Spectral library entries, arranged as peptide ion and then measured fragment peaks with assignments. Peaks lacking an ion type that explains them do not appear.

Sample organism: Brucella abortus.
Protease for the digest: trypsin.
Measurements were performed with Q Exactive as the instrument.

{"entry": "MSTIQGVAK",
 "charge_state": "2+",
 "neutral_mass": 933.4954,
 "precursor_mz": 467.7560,
 "data": [[129.103,0.25,"y1-H2O"],[130.087,0.08,"y1-NH3"],[147.113,0.17,"y1"],[191.085,0.56,"a2"],[201.070,0.08,"b2-H2O"],[218.151,0.26,"y2"],[219.081,0.17,"b2"],[242.150,0.07,"internal IQ"],[285.157,0.21,"internal QGV"],[302.118,0.28,"b3-H2O"],[317.218,0.07,"y3"],[374.241,0.52,"y4"],[485.276,0.42,"y5-NH3"],[502.299,0.51,"y5"],[615.386,0.39,"y6"],[716.429,0.55,"y7"],[785.447,0.06,"y8-H2O"],[803.463,1.00,"y8"]]}
How sure: near certain, 99%

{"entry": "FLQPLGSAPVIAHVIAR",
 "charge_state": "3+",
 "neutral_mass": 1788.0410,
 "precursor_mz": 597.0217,
 "data": [[120.082,1.00,"imm(F)"],[175.119,0.25,"y1"],[183.149,0.15,"internal PL-CO"],[211.146,0.09,"internal PL"],[233.165,0.42,"a2"],[261.161,0.13,"b2"],[458.306,0.08,"y4"],[488.307,0.16,"y9++"],[595.367,0.12,"y5"],[666.411,0.10,"y6"],[779.489,0.10,"y7"],[975.611,0.71,"y9"],[1190.698,0.15,"y12"]]}
How sure: near certain, 99%

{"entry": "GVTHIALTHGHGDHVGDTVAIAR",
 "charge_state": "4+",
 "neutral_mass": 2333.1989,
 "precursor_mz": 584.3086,
 "data": [[129.103,0.45,"a2"],[157.097,0.16,"b2"],[175.119,0.47,"y1"],[195.089,0.08,"internal HG"],[239.114,0.29,"internal TH"],[246.156,0.08,"y2"],[322.188,0.30,"internal HIA"],[338.183,0.08,"internal VTH"],[359.243,0.09,"y3"],[430.280,0.42,"y4"],[529.344,0.19,"y5"],[630.394,0.32,"y6"],[674.347,0.09,"y13++"],[717.353,0.25,"b14++"],[745.423,0.19,"y7"],[802.445,1.00,"y8"],[901.516,0.09,"y9"]]}
How sure: near certain, 99%